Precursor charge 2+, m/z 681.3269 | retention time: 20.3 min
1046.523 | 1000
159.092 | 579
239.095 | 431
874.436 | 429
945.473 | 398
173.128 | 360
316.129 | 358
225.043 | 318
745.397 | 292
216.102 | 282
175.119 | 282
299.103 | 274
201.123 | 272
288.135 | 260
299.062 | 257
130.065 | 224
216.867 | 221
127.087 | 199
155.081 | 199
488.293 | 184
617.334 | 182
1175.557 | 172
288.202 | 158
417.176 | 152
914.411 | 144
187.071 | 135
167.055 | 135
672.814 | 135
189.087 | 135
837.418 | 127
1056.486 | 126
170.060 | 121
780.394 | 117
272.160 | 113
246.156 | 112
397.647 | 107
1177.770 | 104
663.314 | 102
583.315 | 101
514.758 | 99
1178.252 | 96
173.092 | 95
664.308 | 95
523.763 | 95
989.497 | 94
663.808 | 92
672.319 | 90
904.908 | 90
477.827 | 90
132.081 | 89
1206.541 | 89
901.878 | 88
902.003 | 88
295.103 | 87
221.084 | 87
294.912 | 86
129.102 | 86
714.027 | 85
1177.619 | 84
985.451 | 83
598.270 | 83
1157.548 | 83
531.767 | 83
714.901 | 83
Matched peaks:
155.081	int TA-H2O
159.092	imm. W
173.092	int TA
175.119	y1+
246.156	y2+
288.135	a2+
316.129	b2+
417.176	b3+
488.293	y3+
514.758	y8-H2O++
523.763	y8++
617.334	y4+
672.319	precursor-H2O++
672.814	precursor-NH3++
745.397	y5+
874.436	y6+
945.473	y7+
1046.523	y8+
1157.548	y9-H2O+
1175.557	y9+
Leading candidate: WETAEQEK(gg)AR
Assignment confidence: secure
Bonds covered: 9 of 9
Protein match: Arrestin C-terminal-like domain-containing protein (A0A0F7SSP6)
Protein's organism: Phaffia rhodozyma
Precursor neutral mass: 1360.639 Da

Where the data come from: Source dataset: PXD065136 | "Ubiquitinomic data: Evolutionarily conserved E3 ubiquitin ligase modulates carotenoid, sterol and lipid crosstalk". The biological material was derived from Phaffia rhodozyma. Sample conditions: strain: CBS 6938; genotype: wild type; material: cells; time: 12 h culture; extract: K-ε-GG ubiquitin remnant peptide enrichment. The proteins were cleaved with trypsin. Fragmentation: HCD; instrument: Q Exactive HF-X.